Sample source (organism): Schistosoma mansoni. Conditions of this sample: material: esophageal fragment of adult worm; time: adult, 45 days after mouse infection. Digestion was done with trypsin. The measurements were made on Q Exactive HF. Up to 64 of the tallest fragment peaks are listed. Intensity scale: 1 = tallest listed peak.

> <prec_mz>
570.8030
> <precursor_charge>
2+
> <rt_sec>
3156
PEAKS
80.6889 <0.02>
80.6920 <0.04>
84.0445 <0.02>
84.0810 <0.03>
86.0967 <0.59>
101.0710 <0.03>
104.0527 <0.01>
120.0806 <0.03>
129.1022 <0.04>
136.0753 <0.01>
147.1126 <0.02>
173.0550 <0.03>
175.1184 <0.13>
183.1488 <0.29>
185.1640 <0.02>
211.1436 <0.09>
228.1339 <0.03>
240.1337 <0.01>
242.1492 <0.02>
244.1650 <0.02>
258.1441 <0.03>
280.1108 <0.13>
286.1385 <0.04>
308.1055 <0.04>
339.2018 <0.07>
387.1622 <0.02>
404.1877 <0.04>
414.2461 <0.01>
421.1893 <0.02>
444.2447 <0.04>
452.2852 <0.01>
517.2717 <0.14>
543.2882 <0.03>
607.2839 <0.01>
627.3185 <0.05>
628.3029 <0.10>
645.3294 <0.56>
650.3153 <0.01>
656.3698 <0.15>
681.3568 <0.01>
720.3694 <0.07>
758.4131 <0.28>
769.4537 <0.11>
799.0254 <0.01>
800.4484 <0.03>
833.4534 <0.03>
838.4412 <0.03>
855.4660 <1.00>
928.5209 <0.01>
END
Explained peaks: 175.12 is y1 +R, 404.19 is y3 +ND, 517.27 is y4 +L, 645.33 is y5 +Q, 758.41 is y6 +I, 855.47 is y7 +P, 173.06 is b2 +DG, 286.14 is b3 +L, 387.16 is y3-NH3, 627.32 is y5-H2O, 628.30 is y5-NH3, 838.44 is y7-NH3, 833.45 is b8-H2O, 258.14 is a3, 183.15 is LP-CO internal, 211.14 is LP internal, 228.13 is LN internal, 242.15 is IQ internal, 339.20 is PIQ internal, 452.29 is LPIQ internal, 681.36 is PIQLND internal, 84.04 is imm Q-NH3, 86.10 is imm L/I, 101.07 is imm Q
Peptide matches:
- DGLPIQLNDR (confidence 99%)
Mods: none; Mass error: -1.8 ppm; Share of listed intensity explained: 79%; Cleavages seen: 7 of 9; Neutral mass: 1139.591 Da; Stretches of unproven order: D1-G2, N8-D9